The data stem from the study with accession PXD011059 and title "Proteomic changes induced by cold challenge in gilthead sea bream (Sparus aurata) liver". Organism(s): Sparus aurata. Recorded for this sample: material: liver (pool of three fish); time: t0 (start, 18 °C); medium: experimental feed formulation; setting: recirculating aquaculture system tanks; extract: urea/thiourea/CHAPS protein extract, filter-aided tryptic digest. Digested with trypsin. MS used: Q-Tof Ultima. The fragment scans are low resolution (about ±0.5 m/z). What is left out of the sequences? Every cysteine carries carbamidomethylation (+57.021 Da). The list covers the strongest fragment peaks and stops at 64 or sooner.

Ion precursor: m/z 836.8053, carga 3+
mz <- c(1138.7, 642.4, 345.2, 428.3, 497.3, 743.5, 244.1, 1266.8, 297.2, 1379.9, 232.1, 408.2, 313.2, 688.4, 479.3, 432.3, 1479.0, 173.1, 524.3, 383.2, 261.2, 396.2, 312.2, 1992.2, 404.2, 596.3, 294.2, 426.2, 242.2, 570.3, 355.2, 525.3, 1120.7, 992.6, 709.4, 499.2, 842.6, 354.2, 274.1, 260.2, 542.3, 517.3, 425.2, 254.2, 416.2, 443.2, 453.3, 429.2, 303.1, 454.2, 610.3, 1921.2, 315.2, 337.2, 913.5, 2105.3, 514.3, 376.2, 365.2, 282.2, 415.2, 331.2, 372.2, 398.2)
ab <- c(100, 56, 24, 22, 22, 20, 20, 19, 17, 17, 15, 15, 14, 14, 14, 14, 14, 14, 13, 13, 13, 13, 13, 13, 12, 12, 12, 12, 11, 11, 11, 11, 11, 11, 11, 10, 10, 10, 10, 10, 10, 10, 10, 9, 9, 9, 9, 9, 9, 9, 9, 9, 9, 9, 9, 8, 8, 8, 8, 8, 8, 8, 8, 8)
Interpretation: TAACLAAGNTVVLKPAQVTPLTALK
Conf.: very high, 99%
Competing matches: none
Modified residues: only the fixed ones; Monoisotopic mass: 2507.4145 Da; Mass error: -8.1 ppm; Intensity explained: 50%; Backbone bonds with an ion: 15 of 24; From protein: Aldehyde dehydrogenase 1 family member L1 (ALDH1L1, A0A671UEE5); Protein positions: 632-656; Order taken from the database: T1-A2, A7-V11, P15-Q17, P20-L21, L24-K25
Peak annotations:
ion	m/z
y11	1138.7
y6	642.4
y7	743.5
b3	244.1
y12	1266.8
y13	1379.9
a8	688.4
y4	432.3
y14	1479.0
b2	173.1
y20	1992.2
b4	404.2
y2-H2O	242.2
b6-H2O	570.3
y11-H2O	1120.7
b5-H2O	499.2
y8	842.6
y2	260.2
b5	517.3
y19	1921.2
b10-H2O	913.5
y21	2105.3
a4	376.2
y4-NH3	415.2
y3	331.2
y7(2+)	372.2